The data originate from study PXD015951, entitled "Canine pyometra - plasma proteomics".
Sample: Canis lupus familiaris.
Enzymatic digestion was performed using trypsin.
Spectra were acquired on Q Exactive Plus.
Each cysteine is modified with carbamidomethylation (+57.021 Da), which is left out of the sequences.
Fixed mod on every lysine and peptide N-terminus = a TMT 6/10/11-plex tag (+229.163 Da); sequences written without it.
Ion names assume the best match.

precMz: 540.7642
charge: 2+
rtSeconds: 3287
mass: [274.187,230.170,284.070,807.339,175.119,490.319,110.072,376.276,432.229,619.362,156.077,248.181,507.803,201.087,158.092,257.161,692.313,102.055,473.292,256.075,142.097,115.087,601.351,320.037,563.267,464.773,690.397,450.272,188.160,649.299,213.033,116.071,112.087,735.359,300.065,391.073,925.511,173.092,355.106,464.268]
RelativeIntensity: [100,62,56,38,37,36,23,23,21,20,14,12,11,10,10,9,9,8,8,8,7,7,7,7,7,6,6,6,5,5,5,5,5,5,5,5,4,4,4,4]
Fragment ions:
* 175.119 = y1
* 274.187 = y2
* 649.299 = y5
* 432.229 = b2
* 563.267 = b3
* 692.313 = b4
* 807.339 = b5
* 158.092 = y1-NH3
* 257.161 = y2-NH3
* 102.055 = immonium E
* 112.087 = immonium R-NH3
* 230.170 = tag ion
Plausible peptides:
#1 SDMEDVR | 98%
Modified residues: only the fixed ones
Error: +1.7 ppm
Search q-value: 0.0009
Order taken from the database: S1-D2